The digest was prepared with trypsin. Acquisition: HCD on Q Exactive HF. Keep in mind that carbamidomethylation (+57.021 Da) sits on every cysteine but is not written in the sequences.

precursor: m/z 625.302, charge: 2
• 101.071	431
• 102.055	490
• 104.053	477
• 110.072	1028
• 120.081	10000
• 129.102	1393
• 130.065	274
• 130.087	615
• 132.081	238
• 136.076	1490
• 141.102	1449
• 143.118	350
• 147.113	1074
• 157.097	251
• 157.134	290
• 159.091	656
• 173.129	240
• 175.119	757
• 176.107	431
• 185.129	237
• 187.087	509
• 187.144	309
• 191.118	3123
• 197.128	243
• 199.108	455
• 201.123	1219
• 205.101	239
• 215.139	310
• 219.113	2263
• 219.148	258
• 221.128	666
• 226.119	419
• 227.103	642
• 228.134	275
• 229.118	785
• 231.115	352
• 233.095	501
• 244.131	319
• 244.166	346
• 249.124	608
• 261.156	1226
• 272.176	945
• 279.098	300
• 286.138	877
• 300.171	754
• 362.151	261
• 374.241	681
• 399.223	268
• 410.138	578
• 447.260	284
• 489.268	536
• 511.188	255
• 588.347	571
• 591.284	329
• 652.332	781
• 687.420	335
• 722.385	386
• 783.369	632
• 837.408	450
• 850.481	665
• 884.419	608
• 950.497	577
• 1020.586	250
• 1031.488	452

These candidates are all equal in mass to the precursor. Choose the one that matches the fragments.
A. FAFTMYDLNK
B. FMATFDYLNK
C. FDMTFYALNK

A
Counting the matched b and y ions gives 9 for A, 4 for B and 3 for C.

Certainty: 99%
Annotation: {"120.081": "imm F", "191.118": "a2", "219.113": "b2", "136.076": "imm Y", "129.102": "y1-H2O", "261.156": "y2", "201.123": "int DL-CO", "147.113": "y1", "229.118": "int DL", "652.332": "y5", "374.241": "y3", "221.128": "int FT-CO", "783.369": "y6", "130.087": "y1-NH3", "249.124": "int FT", "884.419": "y7", "410.138": "int MYD", "489.268": "y4", "233.095": "int TM", "104.053": "imm M", "1031.488": "y8", "231.115": "int FT-H2O", "244.131": "y2-NH3", "279.098": "int YD", "228.134": "int LN", "511.188": "int TMYD", "205.101": "int TM-CO"}